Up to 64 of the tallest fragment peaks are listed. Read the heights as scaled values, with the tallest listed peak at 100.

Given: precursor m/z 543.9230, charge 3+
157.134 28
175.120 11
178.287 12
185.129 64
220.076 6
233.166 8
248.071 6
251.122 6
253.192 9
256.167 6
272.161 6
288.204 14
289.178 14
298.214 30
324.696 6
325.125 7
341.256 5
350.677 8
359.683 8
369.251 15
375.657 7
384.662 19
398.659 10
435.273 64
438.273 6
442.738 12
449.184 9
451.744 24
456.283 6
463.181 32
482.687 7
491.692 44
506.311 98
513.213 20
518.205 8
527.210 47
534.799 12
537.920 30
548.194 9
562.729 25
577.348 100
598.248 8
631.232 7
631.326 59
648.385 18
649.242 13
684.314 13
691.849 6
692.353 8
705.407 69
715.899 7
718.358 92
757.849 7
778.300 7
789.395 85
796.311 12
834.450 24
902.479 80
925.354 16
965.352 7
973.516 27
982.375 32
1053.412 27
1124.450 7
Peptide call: C(cam)SYHTFEGAAAFLR
Confidence: confident, 99%
PTMs: carbamidomethylation on C1 | Molecular formula: C73H104N20O21S | Calculated monoisotopic mass: 1628.7406 Da | Error: +4.1 ppm | Intensity explained: 53% | From protein: Bacterial non-heme ferritin (ftnA, P0A9A0) | Precursor neutral mass: 1628.747 Da | Order not fixed by the main ion series: C1-S2, Y3-H4
Peak labels:
157.134 28 ?
175.120 11 y1
178.287 12 ?
185.129 64 ?
220.076 6 a2
233.166 8 ?
248.071 6 b2
251.122 6 ?
253.192 9 ?
256.167 6 ?
272.161 6 ?
288.204 14 y2
289.178 14 y5^2
298.214 30 ?
324.696 6 y6^2
325.125 7 b5^2
341.256 5 ?
350.677 8 ?
359.683 8 ?
369.251 15 ?
375.657 7 ?
384.662 19 ?
398.659 10 b6^2
435.273 64 y3
438.273 6 ?
442.738 12 ?
449.184 9 ?
451.744 24 ?
456.283 6 ?
463.181 32 b7^2
482.687 7 b8-18^2
491.692 44 b8^2
506.311 98 y4
513.213 20 ?
518.205 8 b9-18^2
527.210 47 b9^2
534.799 12 ?
537.920 30 precursor-18^3
548.194 9 b4
562.729 25 b10^2
577.348 100 y5
598.248 8 b11^2
631.232 7 b5-18
631.326 59 ?
648.385 18 y6
649.242 13 b5
684.314 13 ?
691.849 6 y12^2
692.353 8 y12^2 M+1
705.407 69 y7
715.899 7 ?
718.358 92 ?
757.849 7 ?
778.300 7 b6-18
789.395 85 ?
796.311 12 b6
834.450 24 y8
902.479 80 ?
925.354 16 b7
965.352 7 ?
973.516 27 ?
982.375 32 b8
1053.412 27 b9
1124.450 7 b10

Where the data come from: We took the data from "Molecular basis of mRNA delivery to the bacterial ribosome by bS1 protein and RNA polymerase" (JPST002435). organism=Escherichia coli. Experimental condition: fraction: peptide SEC fraction 11. Digestion of the proteins employed trypsin. Spectra from Orbitrap Fusion Lumos, fragmentation method HCD.